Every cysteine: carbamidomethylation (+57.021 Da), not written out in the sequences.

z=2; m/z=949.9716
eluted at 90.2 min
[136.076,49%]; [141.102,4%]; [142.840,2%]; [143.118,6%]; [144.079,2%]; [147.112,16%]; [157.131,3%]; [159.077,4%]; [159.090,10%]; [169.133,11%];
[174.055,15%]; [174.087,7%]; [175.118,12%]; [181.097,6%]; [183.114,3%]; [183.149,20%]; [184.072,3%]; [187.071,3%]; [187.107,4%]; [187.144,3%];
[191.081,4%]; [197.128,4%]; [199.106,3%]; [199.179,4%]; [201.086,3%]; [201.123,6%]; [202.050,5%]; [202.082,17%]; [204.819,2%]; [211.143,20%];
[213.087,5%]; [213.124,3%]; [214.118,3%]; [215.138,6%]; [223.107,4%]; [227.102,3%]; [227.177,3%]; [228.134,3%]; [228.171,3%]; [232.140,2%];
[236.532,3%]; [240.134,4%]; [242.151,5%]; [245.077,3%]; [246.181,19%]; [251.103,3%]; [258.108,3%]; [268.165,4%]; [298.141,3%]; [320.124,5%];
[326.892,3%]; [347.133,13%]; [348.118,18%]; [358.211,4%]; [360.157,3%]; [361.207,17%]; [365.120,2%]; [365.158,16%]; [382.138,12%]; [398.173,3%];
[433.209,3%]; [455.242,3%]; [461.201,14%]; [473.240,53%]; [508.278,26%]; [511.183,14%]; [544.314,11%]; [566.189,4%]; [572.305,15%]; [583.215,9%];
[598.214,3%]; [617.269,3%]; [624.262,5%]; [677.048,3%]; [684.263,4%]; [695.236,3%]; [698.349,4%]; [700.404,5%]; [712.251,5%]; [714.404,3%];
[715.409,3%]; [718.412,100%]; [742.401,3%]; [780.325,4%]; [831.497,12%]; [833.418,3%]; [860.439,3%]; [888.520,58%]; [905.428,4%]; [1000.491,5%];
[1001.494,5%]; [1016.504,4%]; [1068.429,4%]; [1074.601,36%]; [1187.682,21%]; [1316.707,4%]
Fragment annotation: 147.112 y1, 246.181 y2, 361.207 y3, 508.278 y4, 718.412 y6, 831.497 y7, 888.520 y8, 1074.601 y9, 1187.682 y10, 1316.707 y11, 202.082 b2, 583.215 b4, 712.251 b5, 1068.429 b8, 228.171 y2-H2O, 700.404 y6-H2O, 184.072 b2-H2O, 347.133 b3-H2O, 348.118 b3-NH3, 566.189 b4-NH3, 695.236 b5-NH3, 174.087 a2, 684.263 a5, 183.149 LP-CO internal, 211.143 LP internal, 223.107 SY-CO internal, 251.103 SY internal, 268.165 GLP internal, 358.211 PLF internal, 382.138 YW(diox) internal, 461.201 W(diox)EL internal, 473.240 PLFD internal, 511.183 YW(diox)E internal, 572.305 PLFDV internal, 598.214 SYW(diox)E internal, 624.262 YW(diox)EL internal, 136.076 imm. Y, 159.090 imm. W
Possible identities:
1) NSYW(diox)ELWGLPLFDVK [90%]
Formula: C92H127N19O25
Monoisotopic mass: 1897.9251 Da
Matched intensity: 71%
Species: Phaeodactylum tricornutum
Neutral mass: 1897.929 Da
Order not shown by the fragments: N1-S2, Y3-W4, P10-L11

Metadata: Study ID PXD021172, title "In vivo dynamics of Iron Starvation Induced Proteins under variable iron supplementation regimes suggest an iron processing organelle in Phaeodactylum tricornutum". In terms of species, the sample is from Phaeodactylum tricornutum. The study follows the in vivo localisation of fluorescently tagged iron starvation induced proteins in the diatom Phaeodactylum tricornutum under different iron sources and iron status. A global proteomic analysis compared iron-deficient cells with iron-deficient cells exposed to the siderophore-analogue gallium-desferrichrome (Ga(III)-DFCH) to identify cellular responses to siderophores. Conditions of this sample: material: cells. Digestion enzyme: trypsin. The instrument used was Q Exactive Plus.